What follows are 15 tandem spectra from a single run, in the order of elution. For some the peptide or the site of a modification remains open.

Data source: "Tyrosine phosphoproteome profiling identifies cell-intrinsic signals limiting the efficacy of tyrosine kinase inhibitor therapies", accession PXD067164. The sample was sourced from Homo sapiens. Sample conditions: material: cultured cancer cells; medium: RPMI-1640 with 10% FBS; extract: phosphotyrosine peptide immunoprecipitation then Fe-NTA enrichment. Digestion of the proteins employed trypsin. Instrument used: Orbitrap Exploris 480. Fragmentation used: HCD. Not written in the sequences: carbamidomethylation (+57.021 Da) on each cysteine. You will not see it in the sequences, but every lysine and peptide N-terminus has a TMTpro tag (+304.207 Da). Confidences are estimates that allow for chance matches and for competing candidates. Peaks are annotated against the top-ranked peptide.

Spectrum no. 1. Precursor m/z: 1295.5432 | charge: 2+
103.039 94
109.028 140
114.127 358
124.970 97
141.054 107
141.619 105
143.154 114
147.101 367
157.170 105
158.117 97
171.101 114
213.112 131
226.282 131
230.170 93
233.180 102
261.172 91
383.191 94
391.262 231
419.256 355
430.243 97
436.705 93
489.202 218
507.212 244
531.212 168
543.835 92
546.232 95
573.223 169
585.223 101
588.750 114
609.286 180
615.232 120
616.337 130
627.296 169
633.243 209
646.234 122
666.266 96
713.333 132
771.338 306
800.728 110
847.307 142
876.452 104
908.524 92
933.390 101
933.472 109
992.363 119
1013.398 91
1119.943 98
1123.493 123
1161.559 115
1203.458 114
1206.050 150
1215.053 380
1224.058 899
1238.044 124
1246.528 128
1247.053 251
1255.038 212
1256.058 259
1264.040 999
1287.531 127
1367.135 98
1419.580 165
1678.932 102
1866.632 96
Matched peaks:
- y6, 646.23
- y9, 847.31
- y13^2, 573.22
- b1, 419.26
- b4-64, 616.34
- b6-64, 876.45
- b7-64, 933.47
- b10-64, 1161.56
- a1, 391.26
- parent-98^2, 1246.53
Putative peptide: NM(+15.99)GGPYGGGNYGPGGSGGSGGY(+79.97)GGR
Match confidence: 60%

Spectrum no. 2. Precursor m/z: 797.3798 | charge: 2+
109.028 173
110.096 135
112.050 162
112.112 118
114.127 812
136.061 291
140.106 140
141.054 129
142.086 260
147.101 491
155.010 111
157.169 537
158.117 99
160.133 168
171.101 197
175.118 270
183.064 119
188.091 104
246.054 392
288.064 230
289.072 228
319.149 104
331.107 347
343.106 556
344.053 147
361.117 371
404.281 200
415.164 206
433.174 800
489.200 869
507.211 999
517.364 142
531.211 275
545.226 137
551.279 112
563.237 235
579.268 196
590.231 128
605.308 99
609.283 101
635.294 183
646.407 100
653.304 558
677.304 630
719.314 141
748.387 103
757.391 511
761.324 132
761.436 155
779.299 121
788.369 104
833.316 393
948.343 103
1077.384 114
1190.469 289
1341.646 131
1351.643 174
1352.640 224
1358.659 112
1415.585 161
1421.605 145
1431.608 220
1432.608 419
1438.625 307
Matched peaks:
- y1, 175.12
- y4, 590.23
- y6, 833.32
- y7, 948.34
- y8, 1077.38
- y9, 1190.47
- b1, 404.28
- b2, 517.36
- b3, 646.41
- b4, 761.44
- parent-98^2, 748.39
- parent-18^2, 788.37
Putative peptide: VIEDNEY(+79.97)TAR
Match confidence: 90%
Mods: phosphorylation on Y7; Formula: C59[13C]7H106N15[15N]2O26P; Precursor error: +2.7 ppm; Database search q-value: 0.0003

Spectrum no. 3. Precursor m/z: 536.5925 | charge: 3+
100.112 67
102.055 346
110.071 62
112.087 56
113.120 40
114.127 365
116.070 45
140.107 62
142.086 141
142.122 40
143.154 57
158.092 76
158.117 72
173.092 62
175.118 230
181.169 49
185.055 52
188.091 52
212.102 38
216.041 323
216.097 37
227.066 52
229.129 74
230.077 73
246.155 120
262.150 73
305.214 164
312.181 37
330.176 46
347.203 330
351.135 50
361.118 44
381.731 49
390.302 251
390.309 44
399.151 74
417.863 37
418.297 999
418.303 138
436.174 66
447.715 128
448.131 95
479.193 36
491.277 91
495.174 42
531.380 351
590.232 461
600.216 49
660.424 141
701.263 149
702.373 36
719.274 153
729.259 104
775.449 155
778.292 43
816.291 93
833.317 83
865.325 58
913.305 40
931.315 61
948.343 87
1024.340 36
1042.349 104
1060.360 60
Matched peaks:
- y1, 175.12
- y2, 246.16
- y3, 347.20
- y4, 590.23
- y5, 719.27
- y6, 833.32
- y7, 948.34
- b1, 418.30
- b2, 531.38
- b3, 660.42
- b4, 775.45
- y1-17, 158.09
- y2-17, 229.13
- y3-17, 330.18
- y5-18, 701.26
- y5-18^2, 351.14
- y6-17, 816.29
- y7-17, 931.32
- y8-17, 1060.36
- a1, 390.30
- int TA, 173.09
- int DN, 230.08
- imm(E), 102.06
- imm(R-17), 112.09
- imm(Y(ph)), 216.04
- tag ion, 305.21
Putative peptide: LIEDNEY(+79.97)TAR
Match confidence: 99%
Mods: phosphorylation on Y7; Formula: C60[13C]7H108N15[15N]2O26P; Precursor error: -0.5 ppm; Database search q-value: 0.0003

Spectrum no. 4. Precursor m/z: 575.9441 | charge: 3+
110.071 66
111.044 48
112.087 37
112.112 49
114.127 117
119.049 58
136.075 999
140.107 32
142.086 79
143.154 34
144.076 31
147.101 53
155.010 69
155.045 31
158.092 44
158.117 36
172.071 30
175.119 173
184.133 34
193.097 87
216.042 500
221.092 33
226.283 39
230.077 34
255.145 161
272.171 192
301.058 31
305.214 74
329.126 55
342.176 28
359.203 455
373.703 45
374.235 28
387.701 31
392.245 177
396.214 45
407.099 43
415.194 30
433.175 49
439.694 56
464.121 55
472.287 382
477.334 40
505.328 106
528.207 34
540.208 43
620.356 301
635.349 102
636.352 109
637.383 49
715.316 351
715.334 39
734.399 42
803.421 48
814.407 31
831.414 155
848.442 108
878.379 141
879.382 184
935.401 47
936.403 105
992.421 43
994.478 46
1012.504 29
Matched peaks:
- y1, 175.12
- y2, 272.17
- y3, 359.20
- y4, 472.29
- y5, 715.32
- y6, 878.38
- y6^2, 439.69
- y7, 935.40
- y8, 992.42
- b1, 392.25
- b2, 505.33
- b3, 620.36
- b4, 734.40
- b6, 848.44
- y1-17, 158.09
- y2-17, 255.15
- y3-17, 342.18
- b6-17, 831.41
- b7-17, 994.48
- a2, 477.33
- int NG-28, 144.08
- int NG, 172.07
- int GY-28, 193.10
- int GY, 221.09
- int DN, 230.08
- int YY(+79.97), 407.10
- int GYY(+79.97), 464.12
- imm(R-17), 112.09
- imm(Y), 136.08
- imm(Y(ph)), 216.04
- tag ion, 305.21
Putative peptide: SLDNGGYY(+79.97)ISPR
Match confidence: 90%
Runners-up: SLDNGGY(+79.97)YISPR, probability 10%
The doubt is over which residue is modified.
Mods: phosphorylation on Y8; Formula: C67[13C]7H114N17[15N]2O26P; Precursor error: +0.5 ppm; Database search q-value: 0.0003; Protein's organism: Homo sapiens

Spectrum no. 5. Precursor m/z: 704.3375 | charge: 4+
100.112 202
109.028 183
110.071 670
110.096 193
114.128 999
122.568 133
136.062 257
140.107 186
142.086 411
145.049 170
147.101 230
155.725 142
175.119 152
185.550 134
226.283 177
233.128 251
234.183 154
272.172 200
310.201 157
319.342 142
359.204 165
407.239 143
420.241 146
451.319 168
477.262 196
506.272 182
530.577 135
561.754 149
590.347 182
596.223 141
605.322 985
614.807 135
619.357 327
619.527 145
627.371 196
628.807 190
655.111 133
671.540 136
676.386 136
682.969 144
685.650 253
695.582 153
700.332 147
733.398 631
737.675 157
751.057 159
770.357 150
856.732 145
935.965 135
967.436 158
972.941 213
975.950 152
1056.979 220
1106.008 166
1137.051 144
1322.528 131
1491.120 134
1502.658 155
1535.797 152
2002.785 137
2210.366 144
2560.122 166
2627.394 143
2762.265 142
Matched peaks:
- y1, 175.12
- y2, 272.17
- y3, 359.20
- y4, 506.27
- y5, 619.36
- y6, 733.40
- y13^2, 1056.98
- b1, 420.24
- b2, 477.26
- b3, 605.32
- b10^2, 972.94
- b13^3, 770.36
- imm(H), 110.07
Putative peptide: DGQPYCEKDY(+79.97)HNLFSPR
Match confidence: 85%
Runners-up: DGQPY(+79.97)CEKDYHNLFSPR, probability 15%
The doubt is over which residue is modified.
Mods: phosphorylation on Y10; Formula: C109[13C]14H183N28[15N]4O39PS; Precursor error: +2.8 ppm; Protein's organism: Homo sapiens

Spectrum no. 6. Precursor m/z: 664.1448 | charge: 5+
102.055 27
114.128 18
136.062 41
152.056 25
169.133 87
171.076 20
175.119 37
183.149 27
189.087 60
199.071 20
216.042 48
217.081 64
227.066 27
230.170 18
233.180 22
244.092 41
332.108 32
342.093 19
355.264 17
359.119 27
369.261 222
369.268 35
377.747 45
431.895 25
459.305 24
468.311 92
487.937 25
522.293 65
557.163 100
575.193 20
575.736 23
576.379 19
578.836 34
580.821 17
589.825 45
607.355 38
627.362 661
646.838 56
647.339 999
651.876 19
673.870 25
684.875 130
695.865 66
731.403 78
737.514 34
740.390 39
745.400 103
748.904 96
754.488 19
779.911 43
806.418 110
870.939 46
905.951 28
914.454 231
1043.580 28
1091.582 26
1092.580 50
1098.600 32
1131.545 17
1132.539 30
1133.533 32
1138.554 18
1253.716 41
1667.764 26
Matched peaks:
- y1, 175.12
- y3, 754.49
- y3^2, 377.75
- y6, 1043.58
- y6^2, 522.29
- y7^2, 578.84
- y8, 1253.72
- y8^2, 627.36
- y9^2, 684.88
- y10^2, 748.90
- y11^2, 806.42
- y12^2, 870.94
- y13^2, 914.45
- b1, 737.51
- b1^2, 369.26
- b3^2, 468.31
- b4^2, 589.83
- b5^2, 647.34
- b6^2, 695.87
- b7^2, 745.40
- y10-17^2, 740.39
- b3-18^2, 459.31
- b4-18^2, 580.82
- b8-18^2, 779.91
- int SE-28, 189.09
- int SE-18, 199.07
- int SE, 217.08
- int DQ, 244.09
- int SED, 332.11
- int DQD, 359.12
- int PTY(+79.97)D, 557.16
- imm(E), 102.06
- imm(Y(ph)), 216.04
Putative peptide: KPTY(+79.97)DPVSEDQDPLSSDFKR
Match confidence: 99%
Mods: phosphorylation on Y4; Formula: C125[13C]21H230N29[15N]6O49P; Precursor error: +0.9 ppm; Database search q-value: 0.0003; Protein's organism: Homo sapiens

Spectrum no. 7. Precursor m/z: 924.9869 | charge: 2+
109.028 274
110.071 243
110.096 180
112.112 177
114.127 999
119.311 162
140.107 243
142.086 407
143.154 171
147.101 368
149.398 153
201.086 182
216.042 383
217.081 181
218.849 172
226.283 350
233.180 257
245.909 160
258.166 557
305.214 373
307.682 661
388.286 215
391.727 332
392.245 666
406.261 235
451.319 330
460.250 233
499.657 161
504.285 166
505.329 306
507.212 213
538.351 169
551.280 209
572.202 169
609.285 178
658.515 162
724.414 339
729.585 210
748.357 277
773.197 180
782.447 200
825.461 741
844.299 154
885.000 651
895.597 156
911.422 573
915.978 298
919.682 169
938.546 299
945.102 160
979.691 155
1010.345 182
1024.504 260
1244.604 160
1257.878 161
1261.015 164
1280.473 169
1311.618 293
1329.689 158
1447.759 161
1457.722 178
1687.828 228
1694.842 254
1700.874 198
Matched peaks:
- y1, 451.32
- y2, 538.35
- y4, 724.41
- y5, 825.46
- y6, 938.55
- y9, 1457.72
- b1, 392.25
- b2, 505.33
- b3, 748.36
- b4, 911.42
- b5, 1024.50
- b8, 1311.62
- parent-18^2, 915.98
- imm(Y(ph)), 216.04
- tag ion, 305.21
Putative peptide: SIY(+79.97)YITGESK
Match confidence: 95%
Mods: phosphorylation on Y3; Formula: C69[13C]14H132N13[15N]4O27P; Precursor error: +1.4 ppm; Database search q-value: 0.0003

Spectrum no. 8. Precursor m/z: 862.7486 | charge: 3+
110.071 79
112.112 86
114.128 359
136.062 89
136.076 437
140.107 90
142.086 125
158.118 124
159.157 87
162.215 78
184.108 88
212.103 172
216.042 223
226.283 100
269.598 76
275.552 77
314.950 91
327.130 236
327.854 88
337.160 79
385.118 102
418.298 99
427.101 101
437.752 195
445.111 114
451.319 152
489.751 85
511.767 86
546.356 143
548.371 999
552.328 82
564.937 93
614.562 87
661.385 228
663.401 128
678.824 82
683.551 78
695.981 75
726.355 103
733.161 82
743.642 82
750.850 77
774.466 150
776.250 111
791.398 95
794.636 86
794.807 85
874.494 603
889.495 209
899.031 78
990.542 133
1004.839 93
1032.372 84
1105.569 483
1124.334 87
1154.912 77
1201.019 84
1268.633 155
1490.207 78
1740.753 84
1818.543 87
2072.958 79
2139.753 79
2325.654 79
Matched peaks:
- y1, 451.32
- y2, 548.37
- y3, 663.40
- y5, 874.49
- y5^2, 437.75
- b1, 418.30
- b2, 546.36
- b3, 661.39
- b4, 774.47
- b5, 889.50
- b6, 990.54
- b7, 1105.57
- b8, 1268.63
- int PN-28, 184.11
- int PN, 212.10
- int PND, 327.13
- int GSGY(+79.97), 445.11
- imm(Y), 136.08
- imm(Y(ph)), 216.04
Putative peptide: LQDLDTDYGSGY(+79.97)PNDPK
Match confidence: 65%
Runners-up: LQDLDTDYGS(+79.97)GYPNDPK, probability 30%
The doubt is over which residue is modified.
Protein's organism: Homo sapiens

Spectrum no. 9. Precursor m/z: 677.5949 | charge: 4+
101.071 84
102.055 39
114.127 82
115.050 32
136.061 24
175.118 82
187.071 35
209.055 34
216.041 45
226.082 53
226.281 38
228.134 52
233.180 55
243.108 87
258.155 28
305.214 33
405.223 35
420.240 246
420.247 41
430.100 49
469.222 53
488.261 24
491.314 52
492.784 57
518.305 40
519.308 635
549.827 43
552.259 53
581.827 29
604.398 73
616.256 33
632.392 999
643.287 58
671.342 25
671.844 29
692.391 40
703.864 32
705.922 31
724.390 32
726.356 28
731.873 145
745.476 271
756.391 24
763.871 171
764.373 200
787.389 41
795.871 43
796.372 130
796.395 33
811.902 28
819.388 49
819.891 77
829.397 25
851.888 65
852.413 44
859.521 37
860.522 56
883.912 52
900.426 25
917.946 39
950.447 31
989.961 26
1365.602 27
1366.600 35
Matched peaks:
- y1, 175.12
- b1, 420.24
- b2, 519.31
- b3, 632.39
- b5, 859.52
- a2, 491.31
- a3, 604.40
- int VQ, 228.13
- imm(Q), 101.07
- imm(E), 102.06
- tag ion, 305.21
Putative peptide: DVIVQDDDVDCT(+79.97)LVEKR
Match confidence: 90%
Mods: phosphorylation on T12; Formula: C99[13C]14H190N25[15N]4O42PS; Precursor error: +2.7 ppm; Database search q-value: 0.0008; Protein's organism: Homo sapiens

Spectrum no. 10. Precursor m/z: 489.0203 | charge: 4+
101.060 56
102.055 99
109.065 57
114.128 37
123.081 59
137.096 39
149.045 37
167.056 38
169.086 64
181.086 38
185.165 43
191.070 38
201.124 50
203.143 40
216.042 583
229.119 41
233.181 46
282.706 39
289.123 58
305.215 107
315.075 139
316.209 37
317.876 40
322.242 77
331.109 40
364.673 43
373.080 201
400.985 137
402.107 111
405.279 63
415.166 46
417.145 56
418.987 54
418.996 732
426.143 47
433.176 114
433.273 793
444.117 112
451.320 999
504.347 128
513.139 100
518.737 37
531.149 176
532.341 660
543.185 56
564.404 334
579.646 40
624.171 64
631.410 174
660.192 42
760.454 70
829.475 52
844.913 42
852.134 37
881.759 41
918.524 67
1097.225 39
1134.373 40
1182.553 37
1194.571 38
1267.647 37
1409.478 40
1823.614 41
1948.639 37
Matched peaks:
- y1, 451.32
- y2, 564.40
- y2^2, 282.71
- b1, 433.27
- b2, 532.34
- b3, 631.41
- b4, 760.45
- b6, 918.52
- b5-18, 829.48
- a1, 405.28
- a2, 504.35
- int VE-28, 201.12
- int VE, 229.12
- int AY(+79.97), 315.08
- int Y(+79.97)E, 373.08
- int SAY(+79.97), 402.11
- int AY(+79.97)E, 444.12
- int ESAY(+79.97), 531.15
- int AY(+79.97)EV, 543.19
- imm(E), 102.06
- imm(Y(ph)), 216.04
- tag ion, 305.22
Putative peptide: QVVESAY(+79.97)EVIK
Match confidence: 99%
Mods: phosphorylation on Y7; Formula: C73[13C]14H144N15[15N]4O28P; Precursor error: +0.2 ppm; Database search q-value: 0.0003; Protein's organism: Homo sapiens

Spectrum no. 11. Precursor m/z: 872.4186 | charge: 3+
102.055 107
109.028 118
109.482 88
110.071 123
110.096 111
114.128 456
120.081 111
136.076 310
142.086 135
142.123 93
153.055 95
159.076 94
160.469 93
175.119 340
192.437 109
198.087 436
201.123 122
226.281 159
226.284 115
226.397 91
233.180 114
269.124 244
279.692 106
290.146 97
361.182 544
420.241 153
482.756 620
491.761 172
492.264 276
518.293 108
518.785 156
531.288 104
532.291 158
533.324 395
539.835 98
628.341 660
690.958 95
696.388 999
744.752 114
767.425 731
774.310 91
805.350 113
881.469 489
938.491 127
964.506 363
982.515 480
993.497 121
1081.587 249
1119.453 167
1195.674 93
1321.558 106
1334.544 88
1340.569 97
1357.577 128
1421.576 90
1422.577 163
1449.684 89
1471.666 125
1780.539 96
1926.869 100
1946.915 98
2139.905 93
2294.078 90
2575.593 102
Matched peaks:
- y1, 175.12
- y2, 290.15
- y3, 361.18
- y5, 531.29
- y6, 628.34
- y9, 1119.45
- y12, 1334.54
- y13, 1421.58
- b1, 420.24
- b2, 533.32
- b3, 696.39
- b4, 767.43
- b5, 881.47
- b6, 982.52
- b7, 1081.59
- y13-64, 1357.58
- b6-18, 964.51
- int GT, 159.08
- int TV, 201.12
- imm(Y), 136.08
Putative peptide: DLYANTVLSGGTTM(+15.99)Y(+79.97)PGIADR
Match confidence: 98%
Mods: oxidation on M14 and phosphorylation on Y15; Formula: C104[13C]7H177N26[15N]2O40PS; Precursor error: +1.1 ppm

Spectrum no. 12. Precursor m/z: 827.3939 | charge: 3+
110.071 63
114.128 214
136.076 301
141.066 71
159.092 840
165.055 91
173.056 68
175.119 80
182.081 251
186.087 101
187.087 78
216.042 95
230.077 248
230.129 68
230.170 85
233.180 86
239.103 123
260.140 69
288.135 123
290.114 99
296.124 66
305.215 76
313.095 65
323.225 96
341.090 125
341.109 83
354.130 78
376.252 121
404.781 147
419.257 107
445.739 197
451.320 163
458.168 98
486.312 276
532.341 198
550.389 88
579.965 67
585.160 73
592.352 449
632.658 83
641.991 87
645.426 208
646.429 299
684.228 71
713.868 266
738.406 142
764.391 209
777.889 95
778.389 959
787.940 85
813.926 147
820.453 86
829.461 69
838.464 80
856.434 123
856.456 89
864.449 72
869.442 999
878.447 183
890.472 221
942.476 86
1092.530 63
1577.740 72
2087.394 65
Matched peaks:
- y1, 182.08
- y2, 239.10
- y3, 354.13
- b1, 376.25
- b2^2, 404.78
- b3^2, 486.31
- b5^2, 592.35
- b6^2, 713.87
- b7^2, 778.39
- b9^2, 878.45
- b9-18^2, 869.44
- int DG, 173.06
- int AN, 186.09
- int ND, 230.08
- int TW-28, 260.14
- int TW, 288.14
- int PDY(+79.97)E, 585.16
- int PDY(+79.97)EV, 684.23
- imm(Y), 136.08
- imm(W), 159.09
- imm(Y(ph)), 216.04
- tag ion, 305.22
Putative peptide: AKYPDY(+79.97)EVTWANDGY
Match confidence: 95%
Runners-up: AKYPDYEVT(+79.97)WANDGY, probability 5%
The doubt is over which residue is modified.
Mods: phosphorylation on Y6; Formula: C99[13C]14H161N20[15N]4O36P; Precursor error: +0.2 ppm; Protein's organism: Homo sapiens

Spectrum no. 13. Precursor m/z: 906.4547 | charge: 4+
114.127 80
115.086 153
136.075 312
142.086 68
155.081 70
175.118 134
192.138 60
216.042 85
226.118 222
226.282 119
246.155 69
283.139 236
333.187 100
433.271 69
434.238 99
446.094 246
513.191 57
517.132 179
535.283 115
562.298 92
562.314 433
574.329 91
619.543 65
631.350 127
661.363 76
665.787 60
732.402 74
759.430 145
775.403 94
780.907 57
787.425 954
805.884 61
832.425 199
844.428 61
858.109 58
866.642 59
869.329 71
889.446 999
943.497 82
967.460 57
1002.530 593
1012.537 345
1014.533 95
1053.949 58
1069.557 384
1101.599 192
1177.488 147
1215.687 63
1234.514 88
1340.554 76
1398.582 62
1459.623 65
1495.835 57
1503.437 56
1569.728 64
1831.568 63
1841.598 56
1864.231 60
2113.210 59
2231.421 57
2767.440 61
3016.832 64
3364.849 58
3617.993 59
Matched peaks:
- y1, 175.12
- y2, 246.16
- y3, 333.19
- y6, 574.33
- y7, 631.35
- y9, 775.40
- y10, 832.43
- y11, 889.45
- y12, 1002.53
- y13, 1101.60
- b1, 433.27
- b2, 562.31
- b4, 787.43
- b6, 1012.54
- b7, 1069.56
- a4, 759.43
- int GP, 155.08
- int PQ, 226.12
- int PQG, 283.14
- int PPPAA, 434.24
- imm(Y), 136.08
- imm(Y(ph)), 216.04
Putative peptide: QEPQPQGPPPAAGAVASYDY(+79.97)LVIGGGSGGLASAR
Match confidence: 45%
Runners-up: QEPQPQGPPPAAGAVASY(+79.97)DYLVIGGGSGGLASAR, probability 40%
The doubt is over which residue is modified.
Protein's organism: Homo sapiens

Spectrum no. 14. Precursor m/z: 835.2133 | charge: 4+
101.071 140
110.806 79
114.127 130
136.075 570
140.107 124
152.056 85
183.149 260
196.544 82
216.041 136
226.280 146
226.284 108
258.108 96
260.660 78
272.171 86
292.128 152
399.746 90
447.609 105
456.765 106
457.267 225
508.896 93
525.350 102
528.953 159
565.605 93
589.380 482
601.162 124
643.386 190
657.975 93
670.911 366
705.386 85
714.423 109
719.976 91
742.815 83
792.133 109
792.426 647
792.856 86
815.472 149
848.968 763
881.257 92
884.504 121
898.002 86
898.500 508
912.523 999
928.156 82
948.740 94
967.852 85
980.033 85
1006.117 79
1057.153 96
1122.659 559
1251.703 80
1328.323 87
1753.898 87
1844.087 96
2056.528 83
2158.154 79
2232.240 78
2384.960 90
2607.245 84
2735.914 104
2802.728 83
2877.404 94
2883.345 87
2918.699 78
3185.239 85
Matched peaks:
- y5, 643.39
- y6, 714.42
- y7, 815.47
- y8, 912.52
- y8^2, 456.77
- y10, 1122.66
- y11, 1251.70
- b4^2, 525.35
- b5^2, 589.38
- b6^2, 670.91
- b7^2, 792.43
- b8^2, 848.97
- b9^2, 898.50
- b10^2, 980.03
- int QE, 258.11
- int QY, 292.13
- imm(Q), 101.07
- imm(Y), 136.08
- imm(Y(ph)), 216.04
Putative peptide: KLAQQYY(+79.97)LVYQEPIPTAQLVQR
Match confidence: 95%
Mods: phosphorylation on Y7; Formula: C139[13C]14H244N33[15N]4O43P; Precursor error: +3.2 ppm; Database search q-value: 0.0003; Protein's organism: Homo sapiens

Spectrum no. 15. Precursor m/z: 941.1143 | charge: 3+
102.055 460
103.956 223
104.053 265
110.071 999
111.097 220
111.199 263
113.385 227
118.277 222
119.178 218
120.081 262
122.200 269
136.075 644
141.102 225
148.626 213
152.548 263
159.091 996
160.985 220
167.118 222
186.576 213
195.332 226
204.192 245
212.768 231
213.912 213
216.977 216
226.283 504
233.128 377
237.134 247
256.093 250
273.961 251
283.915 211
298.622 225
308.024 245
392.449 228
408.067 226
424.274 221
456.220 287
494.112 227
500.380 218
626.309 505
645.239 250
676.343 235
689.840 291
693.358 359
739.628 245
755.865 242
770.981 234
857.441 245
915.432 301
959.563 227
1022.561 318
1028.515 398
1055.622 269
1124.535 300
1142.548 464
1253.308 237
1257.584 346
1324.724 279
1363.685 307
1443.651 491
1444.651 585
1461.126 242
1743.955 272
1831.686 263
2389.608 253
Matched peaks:
- y7, 915.43
- y8, 1028.52
- y10, 1257.58
- y12, 1443.65
- b3, 693.36
- b8, 1142.55
- b10^2, 689.84
- b8-18, 1124.54
- imm(H), 110.07
- imm(F), 120.08
- imm(Y), 136.08
- y12 isotope, 1444.65
Putative peptide: LCDFGSASHVADNDITPY(+79.97)LVSR
Match confidence: 90%
Mods: phosphorylation on Y18; Formula: C113[13C]7H187N30[15N]2O42PS; Precursor error: +3.4 ppm; Protein's organism: Homo sapiens